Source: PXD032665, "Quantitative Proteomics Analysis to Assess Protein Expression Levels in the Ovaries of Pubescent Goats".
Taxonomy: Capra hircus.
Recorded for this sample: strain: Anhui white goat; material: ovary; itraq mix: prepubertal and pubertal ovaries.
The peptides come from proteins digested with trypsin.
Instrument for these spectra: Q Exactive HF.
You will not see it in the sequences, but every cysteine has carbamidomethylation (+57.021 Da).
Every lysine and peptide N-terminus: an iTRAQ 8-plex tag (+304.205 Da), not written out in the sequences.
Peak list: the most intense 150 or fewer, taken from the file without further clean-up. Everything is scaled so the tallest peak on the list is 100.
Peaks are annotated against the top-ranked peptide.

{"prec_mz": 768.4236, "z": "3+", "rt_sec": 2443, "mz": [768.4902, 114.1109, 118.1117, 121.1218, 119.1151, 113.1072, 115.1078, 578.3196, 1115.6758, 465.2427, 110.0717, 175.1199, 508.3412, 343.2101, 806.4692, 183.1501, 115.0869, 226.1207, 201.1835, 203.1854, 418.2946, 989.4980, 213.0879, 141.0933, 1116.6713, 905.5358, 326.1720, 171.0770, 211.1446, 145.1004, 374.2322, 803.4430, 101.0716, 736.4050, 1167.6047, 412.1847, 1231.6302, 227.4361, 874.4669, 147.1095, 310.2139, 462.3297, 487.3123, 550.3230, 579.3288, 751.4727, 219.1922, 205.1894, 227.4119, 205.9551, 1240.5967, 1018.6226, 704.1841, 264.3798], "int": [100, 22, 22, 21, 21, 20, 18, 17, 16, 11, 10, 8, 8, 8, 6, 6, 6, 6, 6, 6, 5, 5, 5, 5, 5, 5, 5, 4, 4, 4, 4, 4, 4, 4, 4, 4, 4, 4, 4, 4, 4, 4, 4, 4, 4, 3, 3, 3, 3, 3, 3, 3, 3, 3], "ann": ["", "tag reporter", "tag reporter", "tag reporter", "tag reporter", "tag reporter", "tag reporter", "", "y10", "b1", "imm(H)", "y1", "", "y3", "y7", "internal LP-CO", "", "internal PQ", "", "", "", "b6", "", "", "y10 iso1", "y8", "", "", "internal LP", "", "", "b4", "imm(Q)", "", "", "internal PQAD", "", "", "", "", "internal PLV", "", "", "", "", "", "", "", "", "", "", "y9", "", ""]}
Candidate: CLPQADQAPLVVQVHPAR
Confidence in the match: 0.99
Modified residues: only the fixed ones
Calculated mass: 2302.2523 Da
Precursor error: -1.4 ppm
Bond coverage: 9 of 17
Stretches of unproven order: L2-Q4, A5-D6, Q7-A8, V12-H15, P16-A17